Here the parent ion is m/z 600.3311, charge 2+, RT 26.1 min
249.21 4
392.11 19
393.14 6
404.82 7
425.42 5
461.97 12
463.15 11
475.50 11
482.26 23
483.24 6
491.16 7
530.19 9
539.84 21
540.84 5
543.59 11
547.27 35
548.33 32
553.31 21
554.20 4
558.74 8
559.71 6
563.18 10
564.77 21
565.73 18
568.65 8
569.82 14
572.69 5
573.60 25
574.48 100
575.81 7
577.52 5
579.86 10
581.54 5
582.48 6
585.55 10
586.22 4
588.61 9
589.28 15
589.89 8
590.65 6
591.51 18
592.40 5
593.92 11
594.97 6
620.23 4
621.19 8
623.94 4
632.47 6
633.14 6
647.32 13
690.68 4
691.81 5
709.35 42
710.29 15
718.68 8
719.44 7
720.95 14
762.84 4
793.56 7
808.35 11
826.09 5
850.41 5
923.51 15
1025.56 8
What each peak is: {"482.26": "y_4", "553.31": "y_5", "709.35": "y_7", "808.35": "y_8", "404.82": "y_8++", "923.51": "y_9", "392.11": "b_3", "491.16": "b_4", "647.32": "b_6", "1025.56": "b_10", "530.19": "b_5-H2O", "249.21": "a_2", "591.51": "precursor-H2O++", "393.14": "b_3 iso1", "483.24": "y_4 iso1", "554.20": "y_5 iso1", "710.29": "y_7 iso1"}
Ranked matches:
1. LYDVGVAGIHR (80%)
2. IYDVGVAGIHR (20%)
Mass alone cannot separate the I and L versions.

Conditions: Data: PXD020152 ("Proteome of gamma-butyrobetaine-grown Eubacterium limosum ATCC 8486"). Source species: Eubacterium limosum. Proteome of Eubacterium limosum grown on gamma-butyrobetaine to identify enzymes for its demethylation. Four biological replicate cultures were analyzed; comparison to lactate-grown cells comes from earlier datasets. Sample conditions: strain: ATCC 8486; genome: CP019962.1; material: cells; treatment: gamma-butyrobetaine as growth substrate; dose: 50 mM; medium: defined anaerobic low salt medium. Cleaved with trypsin. Spectrometer: Orbitrap Fusion. Expect fragment mass errors of up to 0.5 m/z.